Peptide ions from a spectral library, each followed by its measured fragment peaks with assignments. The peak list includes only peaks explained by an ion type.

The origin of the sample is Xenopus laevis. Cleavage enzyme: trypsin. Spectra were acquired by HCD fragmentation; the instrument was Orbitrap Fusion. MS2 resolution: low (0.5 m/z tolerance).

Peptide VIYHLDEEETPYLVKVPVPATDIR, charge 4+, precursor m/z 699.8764
136.00 57 Y immonium
157.07 32 y1-H2O
175.16 10 y1
185.12 43 a2
213.14 13 b2
288.15 66 y2
336.80 66 y6^2
434.88 9 y8^2
504.24 17 y4
513.30 11 b4
523.50 11 y14^3
575.27 21 y5
672.31 100 y6
673.28 38 y6 iso1
736.24 11 y13^2 or b12-H2O^2
784.75 22 y14^2
868.41 50 y8
965.18 17 b16^2
967.53 19 y9
968.50 13 y9 iso1
999.44 26 b8
1000.46 17 b8 iso1
1095.63 17 y10
1128.48 26 b9
1129.53 18 b9 iso1
1211.57 21 y21^2 or b10-H2O
1229.54 12 b10
1230.58 10 b10 iso1
Assignment confidence: 99%

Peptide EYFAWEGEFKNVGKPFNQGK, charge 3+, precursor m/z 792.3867
120.22 37 F immonium
129.06 53 y1-H2O
136.00 31 Y immonium
159.07 44 W immonium
265.02 100 a2
275.06 18 b2-H2O
293.12 51 b2
332.08 17 y3
422.09 36 b3-H2O
423.14 12 b3-H2O iso1
440.12 15 b3
446.02 17 y4
493.26 11 b4-H2O
511.26 14 b4
545.20 14 y10^2
576.29 18 y5-NH3
682.41 21 y12^2
690.25 85 y6
775.42 68 y14^2
840.19 82 y15^2
875.38 28 y8
933.09 68 y16^2
968.65 71 y17^2
1071.46 13 y10-NH3
1088.43 29 y10
1089.51 18 y10 iso1
1123.39 8 y19^2
Assignment confidence: 99%

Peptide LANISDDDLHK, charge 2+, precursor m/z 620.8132
128.98 60 y1-H2O
147.12 36 y1
157.00 30 a2
185.14 68 b2
266.15 20 y2-H2O
284.19 38 y2
299.18 86 b3
384.16 17 a4
564.37 29 y10^2
742.26 31 y6
829.19 100 y7
830.24 68 y7 iso1
942.28 30 y8
943.37 12 y8 iso1
1127.41 11 y10
Assignment confidence: 99%

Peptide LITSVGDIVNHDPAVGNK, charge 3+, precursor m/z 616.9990
129.15 34 y1-H2O
147.15 10 y1
199.13 100 a2
227.16 44 b2
261.14 12 y2
318.11 22 y3
328.16 10 b3
417.19 17 y4
525.79 15 y10^2
585.28 41 y6
639.96 12 y12^2
658.36 10 a7
668.44 33 y13^2
700.22 12 y7
717.71 18 y14^2
761.80 25 y15^2
811.78 25 y16^2
837.40 11 y8
934.46 7 y9-NH3
951.46 15 y9
952.42 5 y9 iso1
1050.56 13 y10
1051.52 7 y10 iso1
1335.73 8 y13
1336.74 5 y13 iso1
Assignment confidence: 99%

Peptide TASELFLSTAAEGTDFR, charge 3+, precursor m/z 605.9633
155.00 100 b2-H2O
173.12 70 b2
305.16 65 y2-NH3
322.13 70 y2
437.30 21 y3
475.26 18 y9-H2O^2
584.34 41 y11^2
595.32 51 y5
724.31 42 y6
795.36 44 y7
796.32 16 y7 iso1
866.26 22 y8
867.18 12 y8 iso1
967.31 15 y9
1167.49 10 y11
Assignment confidence: 99%